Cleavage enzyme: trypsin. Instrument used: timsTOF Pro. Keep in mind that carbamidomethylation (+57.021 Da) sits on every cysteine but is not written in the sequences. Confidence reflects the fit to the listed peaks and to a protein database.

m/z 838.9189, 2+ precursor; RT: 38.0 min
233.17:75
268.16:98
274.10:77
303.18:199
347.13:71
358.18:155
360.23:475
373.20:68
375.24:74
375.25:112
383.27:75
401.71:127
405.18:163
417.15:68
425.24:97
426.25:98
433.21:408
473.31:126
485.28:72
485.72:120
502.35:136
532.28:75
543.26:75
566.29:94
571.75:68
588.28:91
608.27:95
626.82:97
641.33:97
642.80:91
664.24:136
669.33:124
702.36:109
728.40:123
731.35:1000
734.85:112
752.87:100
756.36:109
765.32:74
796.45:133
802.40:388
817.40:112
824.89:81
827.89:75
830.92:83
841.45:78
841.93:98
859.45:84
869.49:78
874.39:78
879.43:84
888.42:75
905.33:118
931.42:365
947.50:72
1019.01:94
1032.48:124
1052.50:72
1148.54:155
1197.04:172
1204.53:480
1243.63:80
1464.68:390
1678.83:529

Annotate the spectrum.
303.18 = y2, 360.23 = b3, 473.31 = b4, 728.40 = b7-H2O, 731.35 = y6, 802.40 = y7, 931.42 = y8, 1032.48 = y9, 1204.53 = y11, 1243.63 = b12, 1464.68 = y13

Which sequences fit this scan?
1) IVFLGDTEAPEAMQR (firm, 99%)

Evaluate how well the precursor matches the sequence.
Error -0.4 ppm vs. calculated m/z 838.9193.